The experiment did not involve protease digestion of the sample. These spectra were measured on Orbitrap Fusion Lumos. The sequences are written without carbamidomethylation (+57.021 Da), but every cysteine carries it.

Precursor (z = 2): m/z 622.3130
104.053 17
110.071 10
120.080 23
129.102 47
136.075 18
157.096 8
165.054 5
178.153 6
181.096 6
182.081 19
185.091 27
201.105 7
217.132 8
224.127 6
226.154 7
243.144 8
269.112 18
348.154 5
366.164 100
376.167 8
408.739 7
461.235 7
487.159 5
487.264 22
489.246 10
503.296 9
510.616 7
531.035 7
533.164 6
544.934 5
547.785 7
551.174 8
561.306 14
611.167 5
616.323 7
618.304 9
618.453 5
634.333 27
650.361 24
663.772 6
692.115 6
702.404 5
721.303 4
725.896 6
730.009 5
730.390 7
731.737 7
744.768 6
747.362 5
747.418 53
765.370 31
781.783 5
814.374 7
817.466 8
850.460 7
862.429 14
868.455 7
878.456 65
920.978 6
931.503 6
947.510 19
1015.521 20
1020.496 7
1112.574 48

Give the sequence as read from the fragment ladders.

Charge 2+ and m/z 622.3130 put the neutral mass of the precursor at 1242.611 Da.

y ladder, starting at 19.018 for water plus a proton, read from the C-terminus:
y1 182.081: +163.063 = Y
y2 269.112: +87.031 = S
y3 366.164: +97.052 = P
y? 868.455: +502.291 = a stretch that the mass alone does not identify
y? 1015.521: +147.066 = F
y? 1112.574: +97.053 = P
Subtract the last y ion from the whole peptide (MH+): 131.04 = M

b series, N-terminal residue first, counted from a proton (1.007):
b? 376.167: +375.160 = a stretch that the mass alone does not identify
b? 618.304: +242.137 = a gap (could be E + L/I, or K + N, in either order)
b? 765.370: +147.066 = F
b? 878.456: +113.086 = L/I
Last b ion to whole peptide (MH+, less water): 347.15 = a stretch that the mass alone does not identify

Reading, N- to C-terminus: MPF(242.137 Da)FLPSY (unresolved stretches are given as masses). I and L are not distinguished.

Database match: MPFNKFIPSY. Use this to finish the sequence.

242.137 Da is NK, whose residues add up to 242.138.
Whole peptide: calculated 1242.611 Da, measured 1242.611.

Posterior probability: 99%
Peak labels: 366.164 is y3, 878.456 is b7, 747.418 is int. PFNKFI, 1112.574 is y9, 765.370 is b6, 634.333 is int. PFNKF, 185.091 is int. PS, 120.080 is immonium F, 487.264 is int. PFNK, 1015.521 is y8, 182.081 is y1, 269.112 is y2, 136.075 is immonium Y, 104.053 is immonium M, 503.296 is int. NKFI, 618.304 is b5, 157.096 is int. PS-CO, 243.144 is int. NK, 376.167 is b3, 850.460 is a7, 461.235 is y4-H2O, 201.105 is a2, 868.455 is y7, 547.785 is y9-H2O²⁺, 348.154 is y3-H2O, 747.362 is b6-H2O